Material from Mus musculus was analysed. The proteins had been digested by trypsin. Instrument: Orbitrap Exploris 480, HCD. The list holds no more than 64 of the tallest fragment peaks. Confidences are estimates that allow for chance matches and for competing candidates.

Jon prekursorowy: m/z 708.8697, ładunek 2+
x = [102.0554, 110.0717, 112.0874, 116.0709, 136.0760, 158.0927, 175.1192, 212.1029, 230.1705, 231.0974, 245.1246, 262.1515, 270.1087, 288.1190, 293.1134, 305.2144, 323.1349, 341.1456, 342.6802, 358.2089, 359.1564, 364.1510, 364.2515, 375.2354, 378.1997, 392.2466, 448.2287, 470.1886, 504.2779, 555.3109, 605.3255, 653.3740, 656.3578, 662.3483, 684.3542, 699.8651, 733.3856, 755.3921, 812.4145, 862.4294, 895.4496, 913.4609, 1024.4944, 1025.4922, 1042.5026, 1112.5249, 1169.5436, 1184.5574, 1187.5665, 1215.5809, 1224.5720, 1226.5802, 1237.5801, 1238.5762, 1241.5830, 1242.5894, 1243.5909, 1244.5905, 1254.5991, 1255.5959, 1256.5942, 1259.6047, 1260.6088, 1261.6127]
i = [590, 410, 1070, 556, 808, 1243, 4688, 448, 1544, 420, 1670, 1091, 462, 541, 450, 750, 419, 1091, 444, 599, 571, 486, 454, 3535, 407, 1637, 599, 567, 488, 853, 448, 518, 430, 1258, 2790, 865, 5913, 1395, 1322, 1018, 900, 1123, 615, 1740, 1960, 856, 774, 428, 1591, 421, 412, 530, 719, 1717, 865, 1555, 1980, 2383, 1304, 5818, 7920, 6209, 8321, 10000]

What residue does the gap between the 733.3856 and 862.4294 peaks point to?
The spacing of 129.0438 matches glutamate (E), whose residue mass is 129.0426.

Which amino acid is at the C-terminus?
R = arginine.

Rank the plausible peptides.
[+304.2071]-SYEAGTEISR - confident, 99%

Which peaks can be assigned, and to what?
y1 = 175.1192, y2 = 262.1515, y3 = 375.2354, y4 = 504.2779, y5 = 605.3255, y6 = 662.3483, y7 = 733.3856, y8 = 862.4294, y9 = 1025.4922, b1 = 392.2466, b2 = 555.3109, b3 = 684.3542, b4 = 755.3921, b5 = 812.4145, b6 = 913.4609, b7 = 1042.5026, y1-NH3 = 158.0927, y2-NH3 = 245.1246, y3-NH3 = 358.2089, b6-H2O = 895.4496, b7-H2O = 1024.4944, a1 = 364.2515, a3 = 656.3578, parent-H2O(2+) = 699.8651, internal-GTE-H2O = 270.1087, internal-GTE = 288.1190, internal-EAGT = 359.1564, internal-YEA = 364.1510, Imm-E = 102.0554, Imm-R-NH3 = 112.0874, Imm-Y = 136.0760, intact tag = 305.2144

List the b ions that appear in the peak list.
b1, b2, b3, b4, b5, b6 and b7.